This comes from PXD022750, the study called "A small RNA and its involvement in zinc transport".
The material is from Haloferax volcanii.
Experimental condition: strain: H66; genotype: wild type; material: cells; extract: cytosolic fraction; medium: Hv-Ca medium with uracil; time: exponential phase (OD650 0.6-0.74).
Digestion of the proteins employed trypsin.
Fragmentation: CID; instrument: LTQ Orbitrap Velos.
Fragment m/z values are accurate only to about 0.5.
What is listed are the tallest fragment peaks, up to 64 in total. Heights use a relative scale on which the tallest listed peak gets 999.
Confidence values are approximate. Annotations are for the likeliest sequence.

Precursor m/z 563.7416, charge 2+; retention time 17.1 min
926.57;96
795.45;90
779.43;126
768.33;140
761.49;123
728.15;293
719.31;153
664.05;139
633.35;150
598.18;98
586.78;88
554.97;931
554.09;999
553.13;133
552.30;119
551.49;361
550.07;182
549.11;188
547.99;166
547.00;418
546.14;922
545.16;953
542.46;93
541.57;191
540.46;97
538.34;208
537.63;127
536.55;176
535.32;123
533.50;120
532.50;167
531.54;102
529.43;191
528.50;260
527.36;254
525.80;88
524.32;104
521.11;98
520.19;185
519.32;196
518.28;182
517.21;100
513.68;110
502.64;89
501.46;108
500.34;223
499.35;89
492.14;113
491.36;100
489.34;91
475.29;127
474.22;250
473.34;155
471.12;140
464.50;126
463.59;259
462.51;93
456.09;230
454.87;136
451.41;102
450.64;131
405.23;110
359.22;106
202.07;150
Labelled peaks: 359.22 y3 +PDK | 779.43 y7 | 768.33 b7
Putative peptide: SLM(ox)SDAM(ox)PDK
Est. probability: 0.90
Modifications: oxidation on M3 and oxidation on M7 | Formula: C44H75N11O19S2